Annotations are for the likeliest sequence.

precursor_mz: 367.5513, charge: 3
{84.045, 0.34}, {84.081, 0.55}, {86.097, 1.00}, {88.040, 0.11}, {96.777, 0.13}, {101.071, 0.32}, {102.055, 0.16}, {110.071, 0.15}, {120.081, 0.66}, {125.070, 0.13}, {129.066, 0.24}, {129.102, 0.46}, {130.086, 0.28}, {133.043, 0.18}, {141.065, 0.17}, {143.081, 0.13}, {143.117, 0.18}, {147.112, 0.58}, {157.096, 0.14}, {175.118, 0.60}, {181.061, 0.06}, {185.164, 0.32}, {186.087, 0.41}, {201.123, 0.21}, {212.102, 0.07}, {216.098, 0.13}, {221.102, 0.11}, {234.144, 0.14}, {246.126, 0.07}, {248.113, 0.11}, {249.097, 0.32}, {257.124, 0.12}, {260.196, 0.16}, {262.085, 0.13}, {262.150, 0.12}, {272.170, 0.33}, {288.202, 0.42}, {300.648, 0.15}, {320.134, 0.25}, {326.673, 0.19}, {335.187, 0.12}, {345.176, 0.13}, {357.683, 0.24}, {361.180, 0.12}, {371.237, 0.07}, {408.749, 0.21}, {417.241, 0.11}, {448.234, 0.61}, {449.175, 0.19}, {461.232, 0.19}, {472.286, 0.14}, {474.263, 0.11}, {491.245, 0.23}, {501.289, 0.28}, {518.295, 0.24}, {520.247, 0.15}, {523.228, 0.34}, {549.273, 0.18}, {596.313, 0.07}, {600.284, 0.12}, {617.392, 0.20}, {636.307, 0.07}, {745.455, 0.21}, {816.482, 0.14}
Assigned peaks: imm Q-NH3 84.05, imm K-NH3 84.08, imm L/I 86.10, imm Q 101.07, a2 129.10, y1-NH3 130.09, y1 147.11, b2 157.10, int. GGA 186.09, int. GGAA 257.12, y2 260.20, y7^2 408.75, y10^2 501.29, y5 617.39, y6 745.46, y7 816.48
Plausible peptides:
1. VGGAAQTK(+57.02)AIK - likely
Precursor neutral mass: 1099.632 Da

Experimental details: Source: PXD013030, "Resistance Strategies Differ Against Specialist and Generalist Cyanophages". The proteins had been digested by trypsin. How were the spectra acquired? On Q Exactive, using HCD.